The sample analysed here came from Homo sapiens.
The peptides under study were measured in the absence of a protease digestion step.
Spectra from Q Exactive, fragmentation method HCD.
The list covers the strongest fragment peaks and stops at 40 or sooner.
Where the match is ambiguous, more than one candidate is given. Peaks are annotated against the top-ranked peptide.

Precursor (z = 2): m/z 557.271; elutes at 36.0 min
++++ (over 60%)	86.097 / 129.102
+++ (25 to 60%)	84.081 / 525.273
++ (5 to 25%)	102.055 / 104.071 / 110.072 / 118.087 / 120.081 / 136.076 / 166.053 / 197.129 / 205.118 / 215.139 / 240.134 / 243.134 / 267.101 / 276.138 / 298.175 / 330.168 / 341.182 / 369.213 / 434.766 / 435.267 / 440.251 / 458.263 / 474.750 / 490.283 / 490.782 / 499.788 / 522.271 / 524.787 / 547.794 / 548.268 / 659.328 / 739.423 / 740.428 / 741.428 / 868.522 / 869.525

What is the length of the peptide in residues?
The peptide is 9 residues long.

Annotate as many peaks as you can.
166.05 -> y1+ +M(ox), 267.10 -> y2+ +T, 522.27 -> y4+ +RV, 659.33 -> y5+ +H, 330.17 -> y5++, 474.75 -> b8++, 525.27 -> precursor-CH4SO++, 548.27 -> precursor-H2O++, 86.10 -> L/I immonium, 102.06 -> E immonium, 110.07 -> H immonium

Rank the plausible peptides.
(pyro)-QETLHRVTM(ox) (confident)

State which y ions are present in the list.
y1, y2, y4 and y5.

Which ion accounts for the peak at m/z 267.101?
What appears at m/z 267.101 is y2+, namely the last 2 residues (TM), charge 1+.

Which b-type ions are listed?
b8.

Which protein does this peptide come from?
Dynein axonemal heavy chain 17 (DNAH17, Q9UFH2), residues 2702 to 2710.